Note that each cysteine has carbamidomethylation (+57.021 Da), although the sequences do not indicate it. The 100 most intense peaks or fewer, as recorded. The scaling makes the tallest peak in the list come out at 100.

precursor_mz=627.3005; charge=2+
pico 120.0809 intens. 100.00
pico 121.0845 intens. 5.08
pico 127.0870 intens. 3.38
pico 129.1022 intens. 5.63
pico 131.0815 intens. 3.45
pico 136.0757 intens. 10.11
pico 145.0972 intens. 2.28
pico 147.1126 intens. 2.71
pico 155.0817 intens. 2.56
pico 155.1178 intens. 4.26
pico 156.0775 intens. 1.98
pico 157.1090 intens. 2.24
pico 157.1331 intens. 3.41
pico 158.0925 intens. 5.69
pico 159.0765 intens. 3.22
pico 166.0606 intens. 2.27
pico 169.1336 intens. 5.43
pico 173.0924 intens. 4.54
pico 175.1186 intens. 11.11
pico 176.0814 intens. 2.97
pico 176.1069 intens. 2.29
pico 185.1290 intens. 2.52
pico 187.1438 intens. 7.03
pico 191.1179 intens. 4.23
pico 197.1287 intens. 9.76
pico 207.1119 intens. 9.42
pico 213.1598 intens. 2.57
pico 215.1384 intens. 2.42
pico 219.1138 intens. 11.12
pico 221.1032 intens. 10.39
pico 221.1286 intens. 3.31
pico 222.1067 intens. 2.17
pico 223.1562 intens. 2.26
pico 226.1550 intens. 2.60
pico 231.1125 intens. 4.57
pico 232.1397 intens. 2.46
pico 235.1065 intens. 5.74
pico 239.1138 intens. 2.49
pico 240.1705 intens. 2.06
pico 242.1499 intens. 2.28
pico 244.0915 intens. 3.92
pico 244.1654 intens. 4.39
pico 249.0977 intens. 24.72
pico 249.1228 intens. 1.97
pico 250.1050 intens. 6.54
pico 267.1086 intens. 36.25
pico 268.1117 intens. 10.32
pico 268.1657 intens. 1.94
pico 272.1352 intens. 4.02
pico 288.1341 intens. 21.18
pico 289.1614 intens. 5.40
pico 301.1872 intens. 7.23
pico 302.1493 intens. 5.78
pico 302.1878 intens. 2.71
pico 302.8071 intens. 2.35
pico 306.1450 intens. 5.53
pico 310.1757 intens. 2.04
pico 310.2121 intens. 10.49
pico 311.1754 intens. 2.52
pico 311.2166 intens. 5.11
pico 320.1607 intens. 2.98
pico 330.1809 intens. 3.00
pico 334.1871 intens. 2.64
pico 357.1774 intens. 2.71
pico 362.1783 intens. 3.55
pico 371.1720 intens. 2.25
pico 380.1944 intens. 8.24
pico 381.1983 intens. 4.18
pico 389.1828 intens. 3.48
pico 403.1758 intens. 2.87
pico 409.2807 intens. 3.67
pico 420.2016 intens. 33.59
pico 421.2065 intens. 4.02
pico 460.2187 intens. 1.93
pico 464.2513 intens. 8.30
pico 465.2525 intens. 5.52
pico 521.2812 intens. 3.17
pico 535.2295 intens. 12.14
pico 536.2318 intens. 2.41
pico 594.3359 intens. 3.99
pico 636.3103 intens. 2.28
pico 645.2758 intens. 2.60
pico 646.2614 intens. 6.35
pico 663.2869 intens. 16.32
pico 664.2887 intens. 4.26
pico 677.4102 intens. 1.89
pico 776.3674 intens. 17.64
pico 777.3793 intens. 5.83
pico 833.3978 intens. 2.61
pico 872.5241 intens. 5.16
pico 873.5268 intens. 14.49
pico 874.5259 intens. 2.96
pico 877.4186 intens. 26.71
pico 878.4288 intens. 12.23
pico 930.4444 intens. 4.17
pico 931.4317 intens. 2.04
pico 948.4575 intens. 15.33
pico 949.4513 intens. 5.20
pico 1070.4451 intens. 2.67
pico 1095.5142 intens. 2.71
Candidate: ASFATLQDMGGR
Certainty: near certain
Modifications: none; Monoisotopic mass: 1252.5870 Da; Explained intensity: 59%; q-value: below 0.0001; Taxon: Proteus mirabilis; Precursor neutral mass: 1252.586 Da; Residues the ladder does not order: A1-S2
Fragment ions: immonium F (120.08), immonium F M+1 (121.08), a2 (131.08), int(AT-CO) (145.10), int(AT-H2O) (155.08), y1-H2O (157.11), y1-NH3 (158.09), b2 (159.08), int(AT) (173.09), y1 (175.12), int(TL-CO) (187.14), int(FA-CO) (191.12), int(TL-H2O) (197.13), int(SF-CO) (207.11), int(TL) (215.14), int(FA) (219.11), y2 (232.14), int(SF) (235.11), int(LQ) (242.15), int(QD) (244.09), y3-NH3 (272.14), b3-H2O (288.13), y3 (289.16), int(FAT-H2O) (302.15), b3 (306.15), int(FAT) (320.16), int(LQD) (357.18), y4-NH3 (403.18), y4 (420.20), y4 M+1 (421.21), b5-H2O (460.22), y5 (535.23), y5 M+1 (536.23), y6-H2O (645.28), y6-NH3 (646.26), y6 (663.29), y6 M+1 (664.29), y7 (776.37), y8 (877.42), y8 M+1 (878.43), y9-H2O (930.44), y9-NH3 (931.43), y9 (948.46), y10 (1095.51)
Probable co-eluting peptide: EHIPVLVYGPK (2+, m/z 626.36): y1 (147.11), y2 (244.17), b2 (267.11), y3 (301.19), b3 (380.19), y4 (464.25), y8 (872.52)

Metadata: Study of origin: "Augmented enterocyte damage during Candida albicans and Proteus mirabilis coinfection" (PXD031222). Species listed for the study: Candida albicans and Proteus mirabilis HI4320. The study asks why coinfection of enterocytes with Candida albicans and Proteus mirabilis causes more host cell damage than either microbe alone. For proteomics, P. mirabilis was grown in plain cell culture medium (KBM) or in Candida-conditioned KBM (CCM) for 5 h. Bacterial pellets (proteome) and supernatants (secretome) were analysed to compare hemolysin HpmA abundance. Conditions of this sample: strain: HI4320; medium: KBM cell culture medium; treatment: none (unconditioned medium); time: 5 h. Protease for the digest: trypsin. Instrument | Q Exactive HF.